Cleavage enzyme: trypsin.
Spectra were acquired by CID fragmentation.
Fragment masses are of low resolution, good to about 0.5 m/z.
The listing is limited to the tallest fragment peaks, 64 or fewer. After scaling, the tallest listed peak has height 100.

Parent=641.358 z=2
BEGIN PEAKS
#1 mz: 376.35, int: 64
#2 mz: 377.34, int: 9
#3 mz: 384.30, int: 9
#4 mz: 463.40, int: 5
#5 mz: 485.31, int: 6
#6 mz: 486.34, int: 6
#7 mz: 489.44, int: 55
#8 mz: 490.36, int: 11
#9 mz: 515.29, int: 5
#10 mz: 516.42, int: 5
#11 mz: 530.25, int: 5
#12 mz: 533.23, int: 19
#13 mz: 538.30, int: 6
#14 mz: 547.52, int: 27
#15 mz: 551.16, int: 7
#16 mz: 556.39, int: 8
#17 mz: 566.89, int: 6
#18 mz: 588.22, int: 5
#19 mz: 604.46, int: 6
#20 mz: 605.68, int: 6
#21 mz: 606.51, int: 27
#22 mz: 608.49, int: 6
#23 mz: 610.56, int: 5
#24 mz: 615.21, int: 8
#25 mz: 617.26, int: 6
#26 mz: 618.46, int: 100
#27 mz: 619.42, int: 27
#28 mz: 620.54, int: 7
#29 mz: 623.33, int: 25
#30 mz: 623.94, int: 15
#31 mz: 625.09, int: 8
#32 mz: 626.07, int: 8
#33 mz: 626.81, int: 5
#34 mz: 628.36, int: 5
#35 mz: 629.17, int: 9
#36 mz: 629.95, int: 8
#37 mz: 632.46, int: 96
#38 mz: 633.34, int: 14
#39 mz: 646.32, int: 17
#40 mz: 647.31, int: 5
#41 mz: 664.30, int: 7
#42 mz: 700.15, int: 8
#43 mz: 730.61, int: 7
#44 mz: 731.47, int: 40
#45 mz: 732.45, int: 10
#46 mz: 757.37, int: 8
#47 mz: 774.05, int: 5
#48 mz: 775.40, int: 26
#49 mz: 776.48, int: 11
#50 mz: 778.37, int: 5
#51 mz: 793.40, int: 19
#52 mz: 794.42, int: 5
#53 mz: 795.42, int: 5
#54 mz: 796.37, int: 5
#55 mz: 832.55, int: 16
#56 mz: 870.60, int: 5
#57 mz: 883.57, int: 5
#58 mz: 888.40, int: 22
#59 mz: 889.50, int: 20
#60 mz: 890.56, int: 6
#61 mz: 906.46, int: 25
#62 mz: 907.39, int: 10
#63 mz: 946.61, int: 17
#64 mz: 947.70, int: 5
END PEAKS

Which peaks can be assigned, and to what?
376.35  y1
489.44  y2
618.46  y3
731.47  y4
832.55  y5
946.61  y7
547.52  y8++
551.16  b6
664.30  b7
793.40  b8
906.46  b9
533.23  b6-H2O
646.32  b7-H2O
775.40  b8-H2O
888.40  b9-H2O
632.46  parent-H2O++
377.34  y1 isotope
490.36  y2 isotope
619.42  y3 isotope
647.31  b7-H2O isotope
732.45  y4 isotope
776.48  b8-H2O isotope
794.42  b8 isotope
907.39  b9 isotope
947.70  y7 isotope

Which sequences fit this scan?
MGFGGTLEIK(+229.16) (99%)

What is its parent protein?
Protein transport protein Sec23A (SEC23A, Q15436), residues 400 to 409.

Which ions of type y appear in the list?
y1, y2, y3, y4, y5, y7 and y8.

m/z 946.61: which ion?
Identity of m/z 946.61: y7 - the last 7 residues (GGTLEIK), charge 1+.

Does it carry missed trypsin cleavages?
No missed sites.